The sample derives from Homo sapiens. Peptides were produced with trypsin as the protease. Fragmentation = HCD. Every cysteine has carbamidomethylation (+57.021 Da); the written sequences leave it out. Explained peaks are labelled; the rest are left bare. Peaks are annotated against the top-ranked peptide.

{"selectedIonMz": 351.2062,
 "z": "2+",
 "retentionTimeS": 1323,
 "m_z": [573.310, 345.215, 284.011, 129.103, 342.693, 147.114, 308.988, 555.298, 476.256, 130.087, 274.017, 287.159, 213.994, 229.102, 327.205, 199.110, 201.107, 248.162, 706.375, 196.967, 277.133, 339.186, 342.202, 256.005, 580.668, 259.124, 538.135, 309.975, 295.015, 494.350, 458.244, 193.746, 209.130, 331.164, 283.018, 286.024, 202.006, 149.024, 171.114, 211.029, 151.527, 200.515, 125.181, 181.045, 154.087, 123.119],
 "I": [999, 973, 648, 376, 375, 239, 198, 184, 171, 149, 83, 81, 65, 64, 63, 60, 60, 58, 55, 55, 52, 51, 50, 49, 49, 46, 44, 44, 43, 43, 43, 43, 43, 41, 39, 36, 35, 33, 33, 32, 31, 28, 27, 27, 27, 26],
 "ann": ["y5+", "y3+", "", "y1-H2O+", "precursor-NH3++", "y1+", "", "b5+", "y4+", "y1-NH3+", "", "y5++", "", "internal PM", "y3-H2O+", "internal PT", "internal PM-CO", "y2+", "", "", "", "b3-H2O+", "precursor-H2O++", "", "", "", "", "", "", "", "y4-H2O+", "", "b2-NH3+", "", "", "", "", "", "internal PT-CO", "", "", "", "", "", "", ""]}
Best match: KPMPTK
ID confidence: 0.99
Formula: C31H56N8O8S; Calculated mass: 700.3942 Da; Precursor error: +5.2 ppm; Cleavages seen: 5 of 5; From protein: MAM domain-containing protein 2 (MAMDC2, Q7Z304); Position in protein: 463-468; Protein's organism: Homo sapiens; Observed mass: 700.398 Da